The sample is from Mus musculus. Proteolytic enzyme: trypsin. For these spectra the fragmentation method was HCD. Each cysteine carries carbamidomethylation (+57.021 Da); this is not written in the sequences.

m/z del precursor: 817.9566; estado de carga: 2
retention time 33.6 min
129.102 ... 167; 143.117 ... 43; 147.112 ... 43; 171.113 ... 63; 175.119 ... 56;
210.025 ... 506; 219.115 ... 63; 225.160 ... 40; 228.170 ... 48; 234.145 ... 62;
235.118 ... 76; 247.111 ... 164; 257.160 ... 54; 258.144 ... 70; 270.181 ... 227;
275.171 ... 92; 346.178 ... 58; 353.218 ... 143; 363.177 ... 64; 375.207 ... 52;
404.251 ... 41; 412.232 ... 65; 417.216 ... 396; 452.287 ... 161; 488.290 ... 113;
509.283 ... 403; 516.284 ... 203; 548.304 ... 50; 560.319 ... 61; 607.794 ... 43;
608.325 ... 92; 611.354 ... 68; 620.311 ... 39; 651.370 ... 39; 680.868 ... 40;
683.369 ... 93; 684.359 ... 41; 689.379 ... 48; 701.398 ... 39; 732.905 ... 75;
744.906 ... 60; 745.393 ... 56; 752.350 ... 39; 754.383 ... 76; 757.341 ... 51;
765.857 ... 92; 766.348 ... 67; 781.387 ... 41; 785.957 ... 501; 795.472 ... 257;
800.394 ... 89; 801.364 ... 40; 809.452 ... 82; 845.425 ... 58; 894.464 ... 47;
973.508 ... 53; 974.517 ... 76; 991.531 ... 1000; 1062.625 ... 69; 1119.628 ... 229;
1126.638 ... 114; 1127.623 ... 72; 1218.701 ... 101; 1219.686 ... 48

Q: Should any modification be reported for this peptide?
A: Yes, it has oxidation on M4.

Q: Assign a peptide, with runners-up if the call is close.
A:
1. GLVM(ox)VKPGSIQPHQK: 0.99

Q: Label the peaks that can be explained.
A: y9 (991.531); p-CH4SO(2+) (785.957); y4 (509.283); b4 (417.216); y10 (1119.628); b3 (270.181); b5 (516.284); y1-H2O (129.102); internal VM(ox) (247.111); b5-CH4SO (452.287); b4-CH4SO (353.218); b11 (1126.638); a5 (488.290); y11 (1218.701); y12(2+) (683.369); y2 (275.171); p-NH3(2+) (809.452); y9-NH3 (974.517); internal PH (235.118); y13(2+) (732.905); y2-NH3 (258.144); b11-CH4SO (1062.625); y3 (412.232); internal QPH (363.177); internal VM(ox)-CO (219.115); b2 (171.113); y10(2+) (560.319); b14(2+) (744.906); internal VM(ox)V (346.178); y2-H2O (257.160); internal M(ox)VK (375.207); internal VK (228.170); a2 (143.117); y1 (147.112); b13(2+) (680.868); y5-NH3 (620.311); y12-CH4SO(2+) (651.370)

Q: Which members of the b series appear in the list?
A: b2, b3, b4, b5, b11, b13 and b14.

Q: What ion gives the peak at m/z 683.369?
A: The peak at m/z 683.369 is y12(2+): the last 12 residues (MVKPGSIQPHQK), charge 2+.

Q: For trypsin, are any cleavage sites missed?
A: No missed sites.

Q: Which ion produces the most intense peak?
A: The peak at m/z 991.531 comes from y9, that is, the last 9 residues (PGSIQPHQK), charge 1+.